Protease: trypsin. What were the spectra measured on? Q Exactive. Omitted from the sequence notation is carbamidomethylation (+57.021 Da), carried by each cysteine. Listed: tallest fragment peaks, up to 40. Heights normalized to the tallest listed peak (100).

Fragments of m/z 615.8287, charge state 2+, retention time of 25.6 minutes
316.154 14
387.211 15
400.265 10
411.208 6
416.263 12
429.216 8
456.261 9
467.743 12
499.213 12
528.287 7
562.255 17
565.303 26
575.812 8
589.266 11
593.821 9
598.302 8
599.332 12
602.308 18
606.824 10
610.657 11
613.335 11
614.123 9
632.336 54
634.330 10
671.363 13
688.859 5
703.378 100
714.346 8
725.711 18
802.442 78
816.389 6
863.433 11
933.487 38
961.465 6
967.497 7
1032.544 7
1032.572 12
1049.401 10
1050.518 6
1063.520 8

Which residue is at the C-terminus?
Arginine (R)

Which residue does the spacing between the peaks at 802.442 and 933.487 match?
The peaks are 131.045 apart, matching methionine (M) with residue mass 131.040.

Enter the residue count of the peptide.
A total of 12 residues.

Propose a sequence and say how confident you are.
TPVMVATDVAAR, near certain

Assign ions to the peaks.
mz,ion
411.21,b4-H2O
416.26,y4
429.22,b4
528.29,b5
565.30,y11++
599.33,b6
606.82,precursor-H2O++
632.34,y6
703.38,y7
802.44,y8
933.49,y9
967.50,b10-H2O
1032.54,y10

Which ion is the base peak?
That peak, m/z 703.378, is y7: the last 7 residues (ATDVAAR), charge 1+.